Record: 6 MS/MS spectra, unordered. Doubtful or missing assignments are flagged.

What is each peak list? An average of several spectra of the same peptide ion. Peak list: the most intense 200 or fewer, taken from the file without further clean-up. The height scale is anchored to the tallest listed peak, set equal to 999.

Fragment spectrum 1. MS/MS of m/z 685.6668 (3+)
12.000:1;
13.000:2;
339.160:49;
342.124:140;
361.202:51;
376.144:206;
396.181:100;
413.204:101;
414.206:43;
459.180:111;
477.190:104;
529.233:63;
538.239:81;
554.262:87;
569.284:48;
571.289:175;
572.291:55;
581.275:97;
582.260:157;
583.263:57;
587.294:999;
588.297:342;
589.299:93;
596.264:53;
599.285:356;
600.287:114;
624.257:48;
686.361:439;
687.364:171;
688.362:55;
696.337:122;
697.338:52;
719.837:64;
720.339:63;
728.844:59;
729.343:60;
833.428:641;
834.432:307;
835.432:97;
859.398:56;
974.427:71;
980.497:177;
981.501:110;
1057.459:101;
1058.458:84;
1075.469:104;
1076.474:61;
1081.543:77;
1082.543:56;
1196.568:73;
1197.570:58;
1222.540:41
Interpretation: QNLGWPYDTFFVPEDVK, 99%
Modified residues: none; Calculated monoisotopic mass: 2053.9785 Da; Share of listed intensity explained: 85%
Peak labels:
339.16  b3-17
342.12  int(PED)
361.20  y3
376.14  int(PYD)
396.18  b4-17
413.20  b4
414.21  b4 isotope
477.19  int(PYDT)
569.28  y5-18
571.29  a5
572.29  a5 isotope
581.28  b5-18
582.26  b5-17
583.26  b5-17 isotope
587.29  y5
588.30  y5 isotope
589.30  y5 2nd isotope
599.29  b5
600.29  b5 isotope
624.26  int(PYDTF)
696.34  b6
697.34  b6 isotope
719.84  y12-18(2+)
720.34  y12-18(2+) isotope
728.84  y12(2+)
729.34  y12(2+) isotope
833.43  y7
834.43  y7 isotope
835.43  y7 2nd isotope
859.40  b7
974.43  b8
980.50  y8
981.50  y8 isotope
1057.46  b9-18
1058.46  b9-18 isotope
1075.47  b9
1076.47  b9 isotope
1081.54  y9
1082.54  y9 isotope
1196.57  y10
1197.57  y10 isotope
1222.54  b10

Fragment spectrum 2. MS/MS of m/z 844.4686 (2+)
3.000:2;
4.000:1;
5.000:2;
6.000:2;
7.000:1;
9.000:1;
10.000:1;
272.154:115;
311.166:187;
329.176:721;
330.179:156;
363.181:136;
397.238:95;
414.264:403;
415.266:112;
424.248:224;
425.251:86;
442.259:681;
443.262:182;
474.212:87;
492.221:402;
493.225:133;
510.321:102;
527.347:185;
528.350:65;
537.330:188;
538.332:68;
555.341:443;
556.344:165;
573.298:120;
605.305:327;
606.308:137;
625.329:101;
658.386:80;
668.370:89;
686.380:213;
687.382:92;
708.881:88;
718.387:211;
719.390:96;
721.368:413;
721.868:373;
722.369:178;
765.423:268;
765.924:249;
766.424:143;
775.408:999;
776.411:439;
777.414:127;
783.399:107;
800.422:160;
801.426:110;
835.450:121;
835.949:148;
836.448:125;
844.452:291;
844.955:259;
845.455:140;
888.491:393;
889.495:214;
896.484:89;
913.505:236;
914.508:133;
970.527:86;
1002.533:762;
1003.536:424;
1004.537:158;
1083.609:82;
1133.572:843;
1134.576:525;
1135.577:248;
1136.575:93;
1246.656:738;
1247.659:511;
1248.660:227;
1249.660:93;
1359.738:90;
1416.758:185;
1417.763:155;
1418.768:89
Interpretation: SAIGILMNLGLIEESK, 70% / SALGILMNLGLIEESK, 25%
Peak labels under the best match:
272.15  b3
311.17  b4-18
329.18  b4
330.18  b4 isotope
363.18  y3
414.26  a5
415.27  a5 isotope
424.25  b5-18
425.25  b5-18 isotope
442.26  b5
443.26  b5 isotope
474.21  y4-18
492.22  y4
493.23  y4 isotope
527.35  a6
528.35  a6 isotope
537.33  b6-18
538.33  b6-18 isotope
555.34  b6
556.34  b6 isotope
605.31  y5
606.31  y5 isotope
658.39  a7
668.37  b7-18
686.38  b7
687.38  b7 isotope
708.88  y13(2+)
718.39  y6
719.39  y6 isotope
765.42  y14(2+)
765.92  y14(2+) isotope
766.42  y14(2+) 2nd isotope
775.41  y7
776.41  y7 isotope
777.41  y7 2nd isotope
783.40  b8-17
800.42  b8
801.43  b8 isotope
835.45  parent-18(2+)
835.95  parent-17(2+)
836.45  parent-17(2+) isotope
844.45  parent(2+)
844.96  parent(2+) isotope
845.46  parent(2+) 2nd isotope
888.49  y8
889.50  y8 isotope
896.48  b9-17
913.51  b9
914.51  b9 isotope
970.53  b10
1002.53  y9
1003.54  y9 isotope
1004.54  y9 2nd isotope
1083.61  b11
1133.57  y10
1134.58  y10 isotope
1135.58  y10 2nd isotope
1136.58  y10 3rd isotope
1246.66  y11
1247.66  y11 isotope
1248.66  y11 2nd isotope
1249.66  y11 3rd isotope
1359.74  y12
1416.76  y13
1417.76  y13 isotope
1418.77  y13 2nd isotope

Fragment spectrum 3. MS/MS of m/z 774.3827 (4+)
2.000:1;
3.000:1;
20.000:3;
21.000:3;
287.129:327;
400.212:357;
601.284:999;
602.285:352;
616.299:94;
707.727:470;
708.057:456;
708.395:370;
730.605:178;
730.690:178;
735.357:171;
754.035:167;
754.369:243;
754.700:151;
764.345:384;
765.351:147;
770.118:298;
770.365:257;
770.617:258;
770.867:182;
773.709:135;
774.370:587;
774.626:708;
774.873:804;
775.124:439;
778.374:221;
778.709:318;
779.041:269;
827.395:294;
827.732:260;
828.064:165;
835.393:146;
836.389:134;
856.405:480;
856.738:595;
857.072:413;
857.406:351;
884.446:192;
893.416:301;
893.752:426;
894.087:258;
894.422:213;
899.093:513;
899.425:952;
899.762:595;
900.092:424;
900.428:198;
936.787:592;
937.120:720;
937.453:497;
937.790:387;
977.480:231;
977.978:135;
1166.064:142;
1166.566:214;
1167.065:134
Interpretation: TGQIQSFGGGHAGEPIRPAVGGNAAYPVDDR, 90%
Modified residues: none; Calculated monoisotopic mass: 3093.5017 Da; Share of listed intensity explained: 81%
Peak labels:
287.13  b3
400.21  b4
601.28  y5
602.29  y5 isotope
754.04  b24(3+)
754.37  b24(3+) isotope
754.70  b24(3+) 2nd isotope
764.35  y6
765.35  y6 isotope
770.12  parent-17(4+)
770.37  y15-18(2+)
770.87  y15-18(2+) isotope
774.37  parent(4+)
774.63  parent(4+) isotope
774.87  parent(4+) 2nd isotope
775.12  parent(4+) 3rd isotope
778.37  y24(3+)
778.71  y24(3+) isotope
779.04  y24(3+) 2nd isotope
827.40  y25(3+)
827.73  y25(3+) isotope
828.06  y25(3+) 2nd isotope
835.39  y7
836.39  y7 isotope
856.41  y26(3+)
856.74  y26(3+) isotope
857.07  y26(3+) 2nd isotope
857.41  y26(3+) 3rd isotope
884.45  y17(2+)
899.09  y27(3+)
899.43  y27(3+) isotope
899.76  y27(3+) 2nd isotope
900.09  y27(3+) 3rd isotope
936.79  y28(3+)
937.12  y28(3+) isotope
937.45  y28(3+) 2nd isotope
937.79  y28(3+) 3rd isotope
977.48  y19(2+)
977.98  y19(2+) isotope
1166.06  b25(2+)
1166.57  b25(2+) isotope
1167.07  b25(2+) 2nd isotope

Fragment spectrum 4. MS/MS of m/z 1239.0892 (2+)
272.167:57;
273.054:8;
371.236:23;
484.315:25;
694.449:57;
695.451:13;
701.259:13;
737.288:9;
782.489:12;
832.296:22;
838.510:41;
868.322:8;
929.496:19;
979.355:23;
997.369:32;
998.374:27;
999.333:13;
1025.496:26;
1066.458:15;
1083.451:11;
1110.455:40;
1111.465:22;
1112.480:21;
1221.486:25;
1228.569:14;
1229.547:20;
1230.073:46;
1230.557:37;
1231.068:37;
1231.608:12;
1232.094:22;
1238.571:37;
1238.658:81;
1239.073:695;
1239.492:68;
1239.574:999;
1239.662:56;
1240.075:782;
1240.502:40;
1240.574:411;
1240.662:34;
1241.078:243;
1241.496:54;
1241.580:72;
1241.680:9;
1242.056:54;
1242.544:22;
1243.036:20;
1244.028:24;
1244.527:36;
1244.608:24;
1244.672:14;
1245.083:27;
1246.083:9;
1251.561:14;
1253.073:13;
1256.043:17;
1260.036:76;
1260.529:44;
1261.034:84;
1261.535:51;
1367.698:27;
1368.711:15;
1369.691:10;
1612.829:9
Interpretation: SSSTGSETMELEPSSEGSPLLVPR, 90%
Modified residues: none; Calculated monoisotopic mass: 2476.1639 Da; Share of listed intensity explained: 71%
Peak labels:
272.17  y2
371.24  y3
484.32  y4
694.45  y6
695.45  y6 isotope
737.29  b8
838.51  y8
868.32  b9
979.36  b10-18
997.37  b10
998.37  b10 isotope
1110.46  b11
1111.47  b11 isotope
1112.48  b11 2nd isotope
1221.49  b12-18
1230.07  parent-18(2+)
1230.56  parent-17(2+)
1231.07  parent-17(2+) isotope
1239.07  parent(2+)
1239.57  parent(2+) isotope
1240.08  parent(2+) 2nd isotope
1240.57  parent(2+) 3rd isotope
1367.70  y13
1368.71  y13 isotope

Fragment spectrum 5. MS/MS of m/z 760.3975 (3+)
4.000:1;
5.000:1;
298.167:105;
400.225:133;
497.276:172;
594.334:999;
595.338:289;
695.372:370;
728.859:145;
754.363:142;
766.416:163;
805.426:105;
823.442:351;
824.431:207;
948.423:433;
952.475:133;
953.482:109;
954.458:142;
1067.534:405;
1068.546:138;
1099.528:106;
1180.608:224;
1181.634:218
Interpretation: SAAAVDRPDALLFEGATPPPQR, 90%
Modified residues: none; Calculated monoisotopic mass: 2278.1706 Da; Share of listed intensity explained: 85%
Peak labels:
400.23  b5
497.28  y4
594.33  y5
595.34  y5 isotope
695.37  y6
728.86  b14(2+)
754.36  parent-18(3+)
766.42  y7
805.43  y8-18
823.44  y8
824.43  y8 isotope
952.48  y9
953.48  y9 isotope
954.46  b10
1067.53  b11
1068.55  b11 isotope
1099.53  y10
1180.61  b12

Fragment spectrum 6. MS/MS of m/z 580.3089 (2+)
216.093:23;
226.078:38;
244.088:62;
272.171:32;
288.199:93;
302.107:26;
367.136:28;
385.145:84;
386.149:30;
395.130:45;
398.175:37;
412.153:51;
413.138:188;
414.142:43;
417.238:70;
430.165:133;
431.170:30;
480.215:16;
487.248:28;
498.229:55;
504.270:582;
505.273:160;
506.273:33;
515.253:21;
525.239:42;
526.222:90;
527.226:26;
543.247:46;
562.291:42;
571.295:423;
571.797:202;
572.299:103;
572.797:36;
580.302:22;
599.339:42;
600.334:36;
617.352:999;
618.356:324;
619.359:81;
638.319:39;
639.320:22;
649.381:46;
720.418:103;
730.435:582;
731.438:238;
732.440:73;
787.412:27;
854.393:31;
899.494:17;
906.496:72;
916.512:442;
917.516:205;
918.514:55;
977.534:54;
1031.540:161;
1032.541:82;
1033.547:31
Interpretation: QDWLLSELR, 99%
Modified residues: none; Calculated monoisotopic mass: 1158.6033 Da; Share of listed intensity explained: 89%
Peak labels:
216.09  a2
226.08  b2-18
244.09  b2
288.20  y2
302.11  int(DW)
412.15  b3-18
413.14  b3-17
414.14  b3-17 isotope
417.24  y3
430.17  b3
431.17  b3 isotope
487.25  y4-17
504.27  y4
505.27  y4 isotope
506.27  y4 2nd isotope
515.25  a4
525.24  b4-18
526.22  b4-17
527.23  b4-17 isotope
543.25  b4
571.30  parent-18(2+)
571.80  parent-18(2+) isotope
572.30  parent-18(2+) 2nd isotope
572.80  parent-18(2+) 3rd isotope
580.30  parent(2+)
599.34  y5-18
617.35  y5
618.36  y5 isotope
619.36  y5 2nd isotope
638.32  b5-18
639.32  b5-18 isotope
730.44  y6
731.44  y6 isotope
732.44  y6 2nd isotope
854.39  b7-18
916.51  y7
917.52  y7 isotope
918.51  y7 2nd isotope
1031.54  y8
1032.54  y8 isotope
1033.55  y8 2nd isotope

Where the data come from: In terms of species, the sample is from Zea mays. Fragmentation: CID.